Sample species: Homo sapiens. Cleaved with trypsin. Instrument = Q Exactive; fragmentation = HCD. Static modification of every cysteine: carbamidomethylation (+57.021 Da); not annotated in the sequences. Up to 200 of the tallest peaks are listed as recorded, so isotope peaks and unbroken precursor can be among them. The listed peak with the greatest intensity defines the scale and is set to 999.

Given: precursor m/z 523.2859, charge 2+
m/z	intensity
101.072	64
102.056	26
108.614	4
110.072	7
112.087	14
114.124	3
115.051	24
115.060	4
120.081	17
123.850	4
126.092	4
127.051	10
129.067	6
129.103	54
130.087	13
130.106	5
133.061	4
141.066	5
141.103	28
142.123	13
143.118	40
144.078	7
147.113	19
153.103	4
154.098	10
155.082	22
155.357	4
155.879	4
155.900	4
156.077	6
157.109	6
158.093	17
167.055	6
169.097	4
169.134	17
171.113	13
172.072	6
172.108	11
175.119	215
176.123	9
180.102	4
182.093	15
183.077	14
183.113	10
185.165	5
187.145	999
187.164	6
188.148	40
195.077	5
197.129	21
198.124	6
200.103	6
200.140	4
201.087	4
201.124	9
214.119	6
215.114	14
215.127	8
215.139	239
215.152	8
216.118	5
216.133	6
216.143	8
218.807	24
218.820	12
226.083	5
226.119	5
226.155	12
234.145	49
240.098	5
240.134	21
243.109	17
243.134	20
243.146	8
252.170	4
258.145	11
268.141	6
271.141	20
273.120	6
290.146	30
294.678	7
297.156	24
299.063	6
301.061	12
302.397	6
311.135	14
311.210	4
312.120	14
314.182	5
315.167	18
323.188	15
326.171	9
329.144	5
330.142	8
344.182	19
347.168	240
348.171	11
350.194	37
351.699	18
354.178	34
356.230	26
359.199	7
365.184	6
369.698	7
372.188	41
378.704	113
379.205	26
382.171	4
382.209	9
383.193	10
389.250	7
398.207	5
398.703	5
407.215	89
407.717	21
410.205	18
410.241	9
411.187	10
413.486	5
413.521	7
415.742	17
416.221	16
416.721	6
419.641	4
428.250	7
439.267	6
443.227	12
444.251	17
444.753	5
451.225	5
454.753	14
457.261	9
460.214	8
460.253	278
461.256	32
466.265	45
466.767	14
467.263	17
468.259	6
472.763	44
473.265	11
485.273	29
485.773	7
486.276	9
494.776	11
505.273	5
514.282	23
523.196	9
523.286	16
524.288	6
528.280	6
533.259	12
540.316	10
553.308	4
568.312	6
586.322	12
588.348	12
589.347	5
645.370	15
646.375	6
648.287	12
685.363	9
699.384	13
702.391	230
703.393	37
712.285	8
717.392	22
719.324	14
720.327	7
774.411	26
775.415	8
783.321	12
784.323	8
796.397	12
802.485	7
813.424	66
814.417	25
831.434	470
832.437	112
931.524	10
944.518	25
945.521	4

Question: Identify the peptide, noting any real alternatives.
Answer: TLEK(gg)LGDR
Reliability: 0.99

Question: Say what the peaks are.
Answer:
Imm-E	102.06
Imm-R-NH3	112.09
int(LG-CO)	143.12
y1-H2O+	157.11
y1-NH3+	158.09
int(LG)	171.11
y1+	175.12
y1+ isotope	176.12
a2+	187.15
a2+ isotope	188.15
b2-H2O+	197.13
b2+	215.14
int(LE)	243.13
y2-NH3+	273.12
y2+	290.15
b3-H2O+	326.17
y3-NH3+	330.14
b3+	344.18
y3+	347.17
y3+ isotope	348.17
y5++	351.70
int(EK(gg)-H2O)	354.18
int(K(gg)L)	356.23
int(EK(gg))	372.19
y6-H2O++	407.22
y6-H2O++ isotope	407.72
y6++	416.22
y6++ isotope	416.72
y4-NH3+	443.23
y4+	460.25
y4+ isotope	461.26
int(LEK(gg)-H2O)	467.26
y7++	472.76
y7++ isotope	473.27
int(LEK(gg))	485.27
int(LEK(gg)) isotope	486.28
precursor-H2O++	514.28
precursor++	523.29
int(K(gg)LGD)	528.28
b4-H2O+	568.31
b4+	586.32
y5-NH3+	685.36
y5+	702.39
y5+ isotope	703.39
y6-H2O+	813.42
y6+	831.43
y6+ isotope	832.44
y7+	944.52
y7+ isotope	945.52

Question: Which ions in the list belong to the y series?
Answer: y1, y2, y3, y4, y5, y6 and y7.